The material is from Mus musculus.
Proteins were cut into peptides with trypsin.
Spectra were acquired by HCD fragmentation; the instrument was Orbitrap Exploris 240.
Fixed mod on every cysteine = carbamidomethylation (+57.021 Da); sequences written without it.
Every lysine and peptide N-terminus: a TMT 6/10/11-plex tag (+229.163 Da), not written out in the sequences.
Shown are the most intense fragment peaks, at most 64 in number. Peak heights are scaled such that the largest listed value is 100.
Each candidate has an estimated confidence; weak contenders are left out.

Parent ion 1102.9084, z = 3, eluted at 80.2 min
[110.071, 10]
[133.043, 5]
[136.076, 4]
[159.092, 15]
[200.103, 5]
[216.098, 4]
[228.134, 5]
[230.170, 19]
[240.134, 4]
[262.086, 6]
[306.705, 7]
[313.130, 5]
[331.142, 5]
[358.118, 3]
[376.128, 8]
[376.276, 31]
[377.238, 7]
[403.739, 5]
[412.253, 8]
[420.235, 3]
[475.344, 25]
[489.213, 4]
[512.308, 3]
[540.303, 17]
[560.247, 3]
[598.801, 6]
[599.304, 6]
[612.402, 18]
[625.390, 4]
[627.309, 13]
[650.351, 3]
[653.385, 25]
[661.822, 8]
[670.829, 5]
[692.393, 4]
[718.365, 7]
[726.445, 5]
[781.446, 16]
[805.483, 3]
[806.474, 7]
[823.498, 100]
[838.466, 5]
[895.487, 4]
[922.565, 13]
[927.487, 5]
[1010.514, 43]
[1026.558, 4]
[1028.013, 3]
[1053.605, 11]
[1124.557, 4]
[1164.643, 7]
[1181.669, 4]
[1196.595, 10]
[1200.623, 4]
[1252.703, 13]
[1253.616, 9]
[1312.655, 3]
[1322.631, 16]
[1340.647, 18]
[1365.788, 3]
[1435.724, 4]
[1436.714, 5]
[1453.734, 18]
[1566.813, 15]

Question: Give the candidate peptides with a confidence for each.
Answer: FYIQGGDWGSLICTNIAQMVPNHVK (very strong, 99%)

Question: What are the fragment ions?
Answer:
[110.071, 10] [imm H]
[133.043, 5] [imm C(cam)]
[136.076, 4] [imm Y]
[159.092, 15] [imm W]
[200.103, 5] [AQ internal]
[216.098, 4] [TN internal]
[228.134, 5] [NI internal]
[230.170, 19] [whole tag]
[240.134, 4] [unknown]
[262.086, 6] [CT internal]
[306.705, 7] [y_3^2+]
[313.130, 5] [WGS-H2O internal]
[331.142, 5] [WGS internal]
[358.118, 3] [CTN-H2O internal]
[376.128, 8] [CTN internal]
[376.276, 31] [y_1]
[377.238, 7] [b_1]
[403.739, 5] [y_5-NH3^2+]
[412.253, 8] [y_5^2+]
[420.235, 3] [unknown]
[475.344, 25] [y_2]
[489.213, 4] [ICTN internal]
[512.308, 3] [a_2]
[540.303, 17] [b_2]
[560.247, 3] [unknown]
[598.801, 6] [unknown]
[599.304, 6] [unknown]
[612.402, 18] [y_3]
[625.390, 4] [a_3]
[627.309, 13] [unknown]
[650.351, 3] [unknown]
[653.385, 25] [b_3]
[661.822, 8] [unknown]
[670.829, 5] [unknown]
[692.393, 4] [unknown]
[718.365, 7] [unknown]
[726.445, 5] [y_4]
[781.446, 16] [b_4]
[805.483, 3] [unknown]
[806.474, 7] [y_5-NH3]
[823.498, 100] [y_5]
[838.466, 5] [b_5]
[895.487, 4] [b_6]
[922.565, 13] [y_6]
[927.487, 5] [unknown]
[1010.514, 43] [b_7]
[1026.558, 4] [unknown]
[1028.013, 3] [unknown]
[1053.605, 11] [y_7]
[1124.557, 4] [unknown]
[1164.643, 7] [y_8-NH3]
[1181.669, 4] [y_8]
[1196.595, 10] [b_8]
[1200.623, 4] [unknown]
[1252.703, 13] [y_9]
[1253.616, 9] [b_9]
[1312.655, 3] [a_10]
[1322.631, 16] [b_10-H2O]
[1340.647, 18] [b_10]
[1365.788, 3] [y_10]
[1435.724, 4] [b_11-H2O]
[1436.714, 5] [b_11-NH3]
[1453.734, 18] [b_11]
[1566.813, 15] [b_12]

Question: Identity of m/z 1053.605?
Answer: m/z 1053.605 is identified as y_7, representing the last 7 residues (MVPNHVK), charge 1+.

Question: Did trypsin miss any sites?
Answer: None present.

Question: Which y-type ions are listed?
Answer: y1, y2, y3, y4, y5, y6, y7, y8, y9 and y10.